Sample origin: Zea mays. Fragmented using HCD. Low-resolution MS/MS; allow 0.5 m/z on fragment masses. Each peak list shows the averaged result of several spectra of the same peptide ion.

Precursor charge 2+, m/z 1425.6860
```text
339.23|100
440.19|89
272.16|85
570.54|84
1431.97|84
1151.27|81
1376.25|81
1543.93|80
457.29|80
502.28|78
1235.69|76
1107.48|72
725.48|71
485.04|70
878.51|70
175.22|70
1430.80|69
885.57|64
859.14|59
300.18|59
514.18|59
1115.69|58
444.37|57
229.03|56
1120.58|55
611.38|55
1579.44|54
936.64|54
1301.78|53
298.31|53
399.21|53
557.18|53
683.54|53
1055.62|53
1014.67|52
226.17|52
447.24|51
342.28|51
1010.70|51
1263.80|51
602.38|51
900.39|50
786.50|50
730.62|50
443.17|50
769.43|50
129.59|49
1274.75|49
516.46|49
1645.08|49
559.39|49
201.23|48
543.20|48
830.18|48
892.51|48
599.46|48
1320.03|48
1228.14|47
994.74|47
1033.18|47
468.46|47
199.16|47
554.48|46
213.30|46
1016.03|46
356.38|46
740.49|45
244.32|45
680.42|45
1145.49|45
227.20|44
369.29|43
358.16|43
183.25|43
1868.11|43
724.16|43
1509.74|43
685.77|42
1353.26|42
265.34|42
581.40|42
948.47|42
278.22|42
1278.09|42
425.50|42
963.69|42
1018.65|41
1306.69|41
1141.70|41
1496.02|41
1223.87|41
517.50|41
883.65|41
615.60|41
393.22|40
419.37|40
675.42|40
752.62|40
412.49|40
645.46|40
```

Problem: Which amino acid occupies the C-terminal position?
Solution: Arginine, symbol R.

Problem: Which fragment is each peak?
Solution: 175.22 y1 +R, 272.16 y2 +P, 457.29 y4 +AN, 570.54 y5 +I, 683.54 y6 +L, 883.65 y8 +AE, 1014.67 y9 +M, 1115.69 y10 +T, 1301.78 y11 +W, 1430.80 y12 +E, 1543.93 y13 +L, 1645.08 y14 +T, 502.28 b5, 342.28 b3-H2O

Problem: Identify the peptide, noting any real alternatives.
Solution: DMIAAATETSSQTLEWTMAELIANPR - 99%

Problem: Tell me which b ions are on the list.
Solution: b5.